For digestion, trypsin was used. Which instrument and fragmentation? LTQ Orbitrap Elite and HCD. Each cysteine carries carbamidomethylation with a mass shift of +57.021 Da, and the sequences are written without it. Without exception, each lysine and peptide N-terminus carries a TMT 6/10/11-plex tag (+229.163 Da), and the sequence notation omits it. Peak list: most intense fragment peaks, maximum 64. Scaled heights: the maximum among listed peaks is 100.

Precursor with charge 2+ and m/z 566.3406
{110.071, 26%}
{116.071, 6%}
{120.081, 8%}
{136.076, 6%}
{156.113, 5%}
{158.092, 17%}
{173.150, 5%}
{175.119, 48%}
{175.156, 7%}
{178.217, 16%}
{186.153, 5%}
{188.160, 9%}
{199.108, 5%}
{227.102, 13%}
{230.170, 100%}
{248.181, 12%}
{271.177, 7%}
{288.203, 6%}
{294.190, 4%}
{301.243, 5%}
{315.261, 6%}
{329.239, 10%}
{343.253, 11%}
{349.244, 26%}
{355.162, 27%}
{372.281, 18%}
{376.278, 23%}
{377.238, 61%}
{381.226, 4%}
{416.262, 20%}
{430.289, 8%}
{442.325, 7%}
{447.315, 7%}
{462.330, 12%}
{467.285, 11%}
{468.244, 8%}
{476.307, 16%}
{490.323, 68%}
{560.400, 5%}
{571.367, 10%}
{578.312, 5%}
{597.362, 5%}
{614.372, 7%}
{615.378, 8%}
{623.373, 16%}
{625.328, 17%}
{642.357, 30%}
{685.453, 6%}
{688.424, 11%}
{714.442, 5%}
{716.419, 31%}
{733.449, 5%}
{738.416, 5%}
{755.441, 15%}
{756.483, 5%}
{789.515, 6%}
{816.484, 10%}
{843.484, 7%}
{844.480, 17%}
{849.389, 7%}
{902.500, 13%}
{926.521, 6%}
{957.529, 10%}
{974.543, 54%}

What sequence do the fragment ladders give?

Neutral mass 1130.667 Da (precursor m/z 566.3406, 2+).

In the y series, reading runs from the C-terminus and begins at water plus a proton (19.018):
y1 175.119: +156.101 = R
y2 288.203: +113.084 = L/I
y3 416.262: +128.059 = Q
y5 642.357: +226.095 = a gap (could be E + P, in either order)
y6 755.441: +113.084 = L/I
The last y ion falls 376.23 short of MH+, which corresponds to F with the terminal +229.16

b ions read from the N-terminal end; the starting point is a proton (1.007):
b1 377.238: +376.231 = F with the terminal +229.16
b2 490.323: +113.085 = L/I
b4 716.419: +226.096 = a gap (could be E + P, in either order)
b5 844.480: +128.061 = Q
Beyond the last b ion, up to the whole peptide (MH+, less water): 269.18 = a gap (could be L/I + R, in either order)

From these steps alone: FL{226.096}QLR. Leu and Ile weigh the same, so both are written L.

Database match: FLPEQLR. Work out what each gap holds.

226.096: PE, 226.095 by calculation
The whole peptide comes to 1130.665 Da, against 1130.667 measured.

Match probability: 0.99
Labelled peaks:
| m/z | ion |
|---|---|
| 120.081 | Imm-F |
| 158.092 | y1-NH3 |
| 175.119 | y1 |
| 230.170 | intact tag |
| 271.177 | y2-NH3 |
| 288.203 | y2 |
| 349.244 | a1 |
| 355.162 | internal-PEQ |
| 377.238 | b1 |
| 416.262 | y3 |
| 462.330 | a2 |
| 468.244 | internal-LPEQ |
| 490.323 | b2 |
| 625.328 | y5-NH3 |
| 642.357 | y5 |
| 688.424 | a4 |
| 716.419 | b4 |
| 738.416 | y6-NH3 |
| 755.441 | y6 |
| 816.484 | a5 |
| 844.480 | b5 |